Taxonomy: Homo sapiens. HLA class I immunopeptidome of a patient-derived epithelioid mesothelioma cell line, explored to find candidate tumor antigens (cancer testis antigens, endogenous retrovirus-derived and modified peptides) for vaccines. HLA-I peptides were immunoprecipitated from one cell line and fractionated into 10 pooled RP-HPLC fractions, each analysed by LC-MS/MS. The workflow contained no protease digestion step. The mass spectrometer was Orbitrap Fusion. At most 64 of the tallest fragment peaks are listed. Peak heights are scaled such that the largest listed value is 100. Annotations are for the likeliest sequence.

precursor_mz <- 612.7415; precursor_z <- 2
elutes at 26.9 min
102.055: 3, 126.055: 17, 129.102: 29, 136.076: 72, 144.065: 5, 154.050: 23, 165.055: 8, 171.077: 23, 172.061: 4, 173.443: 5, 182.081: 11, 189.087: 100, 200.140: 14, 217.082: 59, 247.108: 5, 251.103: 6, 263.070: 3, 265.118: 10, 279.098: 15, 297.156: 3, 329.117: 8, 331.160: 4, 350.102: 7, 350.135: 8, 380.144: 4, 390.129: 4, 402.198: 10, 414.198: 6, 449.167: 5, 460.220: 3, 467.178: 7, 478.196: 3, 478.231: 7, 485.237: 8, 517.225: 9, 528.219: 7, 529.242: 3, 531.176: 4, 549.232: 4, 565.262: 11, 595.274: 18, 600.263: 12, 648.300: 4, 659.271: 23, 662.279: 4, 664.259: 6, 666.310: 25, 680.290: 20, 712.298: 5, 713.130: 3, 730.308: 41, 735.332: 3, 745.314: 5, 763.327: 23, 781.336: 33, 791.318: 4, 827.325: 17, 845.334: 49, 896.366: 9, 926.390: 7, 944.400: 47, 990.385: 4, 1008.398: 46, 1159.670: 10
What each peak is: y1 +Y 182.08; y2 +M(ox) 329.12; y4 +SD 531.18; y5 +K 659.27; y6 +A 730.31; y7 +D 845.33; y8 +Y 1008.40; b2 +SE 217.08; b3 +Y 380.14; b7 781.34; b8 +D 896.37; y2-CH4SO 265.12; y4-CH4SO 467.18; y5-CH4SO 595.27; y6-CH4SO 666.31; y6-H2O 712.30; y7-H2O 827.33; y8-CH4SO 944.40; y8-H2O 990.39; b7-H2O 763.33; a2 189.09; AK internal 200.14; YD-CO internal 251.10; DM(ox) internal 263.07; YD internal 279.10; KSD internal 331.16; SDM(ox) internal 350.10; YDA internal 350.14; DAKS internal 402.20; KSDM(ox) internal 478.20; YDAK internal 478.23; E immonium 102.06; Y immonium 136.08
Candidates, best first: {"SEYDAKSDM(ox)Y": "99%"}
PTMs: oxidation on M9 | Formula: C51H73N11O22S | Share of listed intensity explained: 73% | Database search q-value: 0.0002